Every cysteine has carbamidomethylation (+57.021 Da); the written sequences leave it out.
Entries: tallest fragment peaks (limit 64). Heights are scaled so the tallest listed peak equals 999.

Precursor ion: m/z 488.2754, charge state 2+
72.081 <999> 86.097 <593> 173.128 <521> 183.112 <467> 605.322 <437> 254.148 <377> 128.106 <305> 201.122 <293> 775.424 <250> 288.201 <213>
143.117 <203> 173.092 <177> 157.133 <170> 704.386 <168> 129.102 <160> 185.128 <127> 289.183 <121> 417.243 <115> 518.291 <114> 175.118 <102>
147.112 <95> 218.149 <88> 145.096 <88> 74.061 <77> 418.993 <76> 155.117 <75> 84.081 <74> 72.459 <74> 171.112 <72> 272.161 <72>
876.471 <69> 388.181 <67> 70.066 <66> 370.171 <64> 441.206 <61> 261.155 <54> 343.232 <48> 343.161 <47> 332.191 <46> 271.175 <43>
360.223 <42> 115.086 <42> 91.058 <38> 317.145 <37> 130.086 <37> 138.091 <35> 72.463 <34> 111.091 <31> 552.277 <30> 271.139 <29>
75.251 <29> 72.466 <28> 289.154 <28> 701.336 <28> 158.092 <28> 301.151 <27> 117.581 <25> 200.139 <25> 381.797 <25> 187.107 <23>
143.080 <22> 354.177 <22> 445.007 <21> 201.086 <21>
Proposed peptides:
- VTAVSTGAAAK | 99%
Molecular formula: C41H74N12O15; Precursor mass error: -3.5 ppm; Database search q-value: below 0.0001; Organism: Nitrospira moscoviensis; Precursor neutral mass: 974.536 Da
Peak labels: immonium V = 72.081; immonium T = 74.061; immonium K-NH3 = 84.081; internal AA-CO = 115.086; y1-H2O = 129.102; y1-NH3 = 130.086; internal AA = 143.080; internal AV-CO = 143.117; internal TA-CO = 145.096; y1 = 147.112; internal AV = 171.112; internal TA = 173.092; a2 = 173.128; b2-H2O = 183.112; internal VS = 187.107; y2-H2O = 200.139; b2 = 201.122; y2 = 218.149; b3-H2O = 254.148; internal GAAA = 271.139; y3-H2O = 271.175; b3 = 272.161; y3 = 289.183; internal TGAA = 301.151; internal STGA = 317.145; y4 = 360.223; y5 = 417.243; y6 = 518.291; y7 = 605.322; y8 = 704.386; y9 = 775.424; y10 = 876.471

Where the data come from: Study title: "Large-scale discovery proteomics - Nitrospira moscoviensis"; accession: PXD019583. Species: Nitrospira moscoviensis. The proteins underwent trypsin digestion. Instrument | Q Exactive.